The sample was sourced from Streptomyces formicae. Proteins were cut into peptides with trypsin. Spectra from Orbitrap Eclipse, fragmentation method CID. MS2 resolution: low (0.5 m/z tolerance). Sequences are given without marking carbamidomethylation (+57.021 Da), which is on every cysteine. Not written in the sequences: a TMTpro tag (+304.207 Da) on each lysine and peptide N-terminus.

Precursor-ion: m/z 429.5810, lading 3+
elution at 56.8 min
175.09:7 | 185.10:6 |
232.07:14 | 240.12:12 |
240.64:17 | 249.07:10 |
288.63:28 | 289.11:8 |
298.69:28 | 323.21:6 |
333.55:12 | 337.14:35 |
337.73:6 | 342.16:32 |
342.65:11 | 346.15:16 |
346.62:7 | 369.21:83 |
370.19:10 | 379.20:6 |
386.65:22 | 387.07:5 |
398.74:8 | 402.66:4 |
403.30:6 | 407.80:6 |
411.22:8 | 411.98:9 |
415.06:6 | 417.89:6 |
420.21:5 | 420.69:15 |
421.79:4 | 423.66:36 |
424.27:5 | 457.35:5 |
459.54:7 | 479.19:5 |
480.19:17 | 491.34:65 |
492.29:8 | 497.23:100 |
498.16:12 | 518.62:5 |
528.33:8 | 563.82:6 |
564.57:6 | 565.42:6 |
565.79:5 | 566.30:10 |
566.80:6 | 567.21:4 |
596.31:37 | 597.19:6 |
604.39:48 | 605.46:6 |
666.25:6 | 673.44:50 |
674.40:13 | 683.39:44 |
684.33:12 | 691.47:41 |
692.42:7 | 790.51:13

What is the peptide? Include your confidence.
WISVQHGR (firm, 99%)

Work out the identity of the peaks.
175.09: y1, 232.07: y2, 369.21: y3, 185.10: y3^2, 497.23: y4, 249.07: y4^2, 596.31: y5, 298.69: y5^2, 683.39: y6, 342.16: y6^2, 398.74: y7^2, 491.34: b1, 604.39: b2, 691.47: b3, 790.51: b4, 528.33: b6^2, 480.19: y4-NH3, 673.44: b3-H2O, 423.66: parent-H2O^3, 370.19: y3 13C, 492.29: b1 13C, 498.16: y4 13C, 597.19: y5 13C, 605.46: b2 13C, 674.40: b3-H2O 13C, 684.33: y6 13C, 692.42: b3 13C